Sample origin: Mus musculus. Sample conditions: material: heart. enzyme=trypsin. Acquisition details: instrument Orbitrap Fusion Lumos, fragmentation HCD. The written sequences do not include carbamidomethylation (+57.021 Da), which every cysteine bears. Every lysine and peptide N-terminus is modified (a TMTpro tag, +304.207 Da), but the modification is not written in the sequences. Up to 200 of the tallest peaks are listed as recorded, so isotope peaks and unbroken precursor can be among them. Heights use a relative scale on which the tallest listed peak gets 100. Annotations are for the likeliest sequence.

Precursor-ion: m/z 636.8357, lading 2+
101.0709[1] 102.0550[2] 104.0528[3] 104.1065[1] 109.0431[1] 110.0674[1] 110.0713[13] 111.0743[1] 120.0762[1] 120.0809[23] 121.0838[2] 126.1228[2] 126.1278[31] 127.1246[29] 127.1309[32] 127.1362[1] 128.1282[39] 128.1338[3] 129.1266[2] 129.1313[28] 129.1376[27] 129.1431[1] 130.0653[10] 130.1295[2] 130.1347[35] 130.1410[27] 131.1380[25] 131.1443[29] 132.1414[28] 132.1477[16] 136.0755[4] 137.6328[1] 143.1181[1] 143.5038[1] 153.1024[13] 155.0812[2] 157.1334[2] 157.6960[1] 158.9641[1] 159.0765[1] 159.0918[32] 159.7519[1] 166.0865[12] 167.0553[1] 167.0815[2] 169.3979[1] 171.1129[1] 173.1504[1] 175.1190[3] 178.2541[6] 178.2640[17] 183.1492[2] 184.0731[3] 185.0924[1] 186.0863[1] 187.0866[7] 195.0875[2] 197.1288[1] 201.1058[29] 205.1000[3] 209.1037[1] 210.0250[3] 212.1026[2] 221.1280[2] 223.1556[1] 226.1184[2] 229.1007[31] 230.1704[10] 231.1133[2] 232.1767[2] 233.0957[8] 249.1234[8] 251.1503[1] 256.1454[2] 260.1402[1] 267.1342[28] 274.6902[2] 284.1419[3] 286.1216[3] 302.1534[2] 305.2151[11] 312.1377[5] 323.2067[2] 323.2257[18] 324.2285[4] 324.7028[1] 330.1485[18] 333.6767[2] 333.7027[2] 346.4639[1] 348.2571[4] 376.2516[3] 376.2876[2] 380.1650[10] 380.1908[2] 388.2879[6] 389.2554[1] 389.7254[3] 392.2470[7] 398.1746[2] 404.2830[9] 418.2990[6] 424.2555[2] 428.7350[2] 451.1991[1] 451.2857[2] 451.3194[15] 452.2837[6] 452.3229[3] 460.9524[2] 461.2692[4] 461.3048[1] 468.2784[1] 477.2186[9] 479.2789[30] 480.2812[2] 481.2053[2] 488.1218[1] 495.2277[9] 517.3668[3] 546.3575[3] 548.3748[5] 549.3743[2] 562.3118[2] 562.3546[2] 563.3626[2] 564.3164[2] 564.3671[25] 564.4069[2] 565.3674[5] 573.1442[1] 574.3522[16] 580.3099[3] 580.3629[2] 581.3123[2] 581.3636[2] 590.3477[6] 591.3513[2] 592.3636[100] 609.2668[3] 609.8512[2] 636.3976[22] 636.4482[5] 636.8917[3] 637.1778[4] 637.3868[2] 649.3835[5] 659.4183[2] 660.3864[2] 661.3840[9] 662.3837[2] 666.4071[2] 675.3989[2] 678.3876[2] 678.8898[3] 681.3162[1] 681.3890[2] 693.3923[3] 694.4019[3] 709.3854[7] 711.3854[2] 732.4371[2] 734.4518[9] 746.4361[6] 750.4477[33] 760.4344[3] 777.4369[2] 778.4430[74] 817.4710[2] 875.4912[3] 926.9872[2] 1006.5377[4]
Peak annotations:
  166.09 y1
  267.13 y2
  398.17 y3
  495.23 y4
  392.25 b1
  479.28 b2
  592.36 b3
  778.44 b4
  875.49 b5
  1006.54 b6
  249.12 y2-H2O
  380.17 y3-H2O
  477.22 y4-H2O
  461.27 b2-H2O
  574.35 b3-H2O
  760.43 b4-H2O
  451.29 a2
  564.37 a3
  750.45 a4
  201.11 int(PM-CO)
  205.10 int(MT-CO)
  229.10 int(PM)
  233.10 int(MT)
  256.15 int(WP-CO)
  284.14 int(WP)
  312.14 int(PMT-H2O)
  330.15 int(PMT)
  104.05 immonium M
  120.08 immonium F
  159.09 immonium W
  305.22 cleaved tag
  126.12 reporter ion
  126.13 reporter ion
  127.12 reporter ion
  127.13 reporter ion
  127.14 reporter ion
  128.13 reporter ion
  128.13 reporter ion
  129.13 reporter ion
  129.13 reporter ion
  129.14 reporter ion
  129.14 reporter ion
  130.13 reporter ion
  130.13 reporter ion
  130.14 reporter ion
  131.14 reporter ion
  131.14 reporter ion
  132.14 reporter ion
  132.15 reporter ion
  121.08 immonium F 13C
  480.28 b2 13C
  565.37 a3 13C
Top hit: SSLWPMTF
Certainty: near certain
Formula: C54[13C]7H90N10[15N]2O15S
Calculated monoisotopic mass: 1271.6545 Da
Precursor error: +1.9 ppm
Share of listed intensity explained: 69%
Bonds covered: 7 of 7
Source protein: NADH dehydrogenase [ubiquinone] iron-sulfur protein 7, mitochondrial (Ndufs7, Q9DC70)
Position in protein: 88-95
Organism: Mus musculus
Order not fixed by the main ion series: none